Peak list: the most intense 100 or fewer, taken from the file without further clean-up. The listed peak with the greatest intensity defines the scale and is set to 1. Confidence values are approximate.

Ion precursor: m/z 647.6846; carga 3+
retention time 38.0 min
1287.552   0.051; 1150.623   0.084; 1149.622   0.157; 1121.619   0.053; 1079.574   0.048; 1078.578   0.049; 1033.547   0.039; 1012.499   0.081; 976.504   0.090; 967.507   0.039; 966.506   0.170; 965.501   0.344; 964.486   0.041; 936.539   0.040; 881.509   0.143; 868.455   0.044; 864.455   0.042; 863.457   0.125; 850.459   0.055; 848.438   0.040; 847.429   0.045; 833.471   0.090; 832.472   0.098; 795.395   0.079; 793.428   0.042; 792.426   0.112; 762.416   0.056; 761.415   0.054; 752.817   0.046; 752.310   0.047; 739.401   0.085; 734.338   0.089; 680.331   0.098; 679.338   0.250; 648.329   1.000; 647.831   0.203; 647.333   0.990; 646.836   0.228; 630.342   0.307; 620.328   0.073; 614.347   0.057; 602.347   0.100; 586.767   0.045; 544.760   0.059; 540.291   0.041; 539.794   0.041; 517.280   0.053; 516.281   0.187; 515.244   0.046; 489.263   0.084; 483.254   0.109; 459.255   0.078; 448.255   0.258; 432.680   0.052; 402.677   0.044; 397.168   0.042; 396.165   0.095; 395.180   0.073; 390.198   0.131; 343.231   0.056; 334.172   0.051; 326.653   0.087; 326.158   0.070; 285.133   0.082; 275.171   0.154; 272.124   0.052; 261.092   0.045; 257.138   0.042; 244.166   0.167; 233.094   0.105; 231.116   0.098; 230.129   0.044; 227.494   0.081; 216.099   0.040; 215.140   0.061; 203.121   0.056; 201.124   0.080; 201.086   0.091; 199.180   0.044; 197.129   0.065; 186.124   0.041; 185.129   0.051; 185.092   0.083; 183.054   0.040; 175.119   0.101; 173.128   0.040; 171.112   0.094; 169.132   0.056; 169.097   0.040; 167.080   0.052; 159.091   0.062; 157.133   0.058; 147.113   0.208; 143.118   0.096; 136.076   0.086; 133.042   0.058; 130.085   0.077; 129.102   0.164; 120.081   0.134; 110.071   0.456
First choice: AVLRPSPEDLAIYGPNTK - 99%
Mods: none
Calculated monoisotopic mass: 1940.0367 Da
Precursor error: -2.4 ppm
Backbone bonds with an ion: 8 of 17
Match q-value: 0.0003
Observed mass: 1940.032 Da
Order not fixed by the main ion series: A1-V2, L3-D9, P15-T17
Peaks accounted for: 147.113 = y1 | 459.255 = y4 | 230.129 = y4^2 | 516.281 = y5 | 679.338 = y6 | 792.426 = y7 | 863.457 = y8 | 171.112 = b2 | 965.501 = b9 | 483.254 = b9^2 | 1078.578 = b10 | 539.794 = b10^2 | 1149.622 = b11 | 129.102 = y1-H2O | 130.085 = y1-NH3 | 832.472 = b8-H2O | 143.118 = a2 | 334.172 = internal-IYG | 136.076 = Imm-Y | 517.280 = y5 M+1 | 540.291 = b10^2 M+1 | 793.428 = y7 M+1 | 833.471 = b8-H2O M+1 | 864.455 = y8 M+1 | 966.506 = b9 M+1 | 967.507 = b9 M+2 | 1079.574 = b10 M+1 | 1150.623 = b11 M+1

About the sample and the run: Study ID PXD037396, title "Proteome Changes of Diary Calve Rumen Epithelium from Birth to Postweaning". Organism(s): Bos taurus. Experimental condition: strain: Holstein; material: rumen epithelium. Proteolysis was carried out with trypsin. The mass spectrometer used was Q Exactive HF, with HCD as the fragmentation method.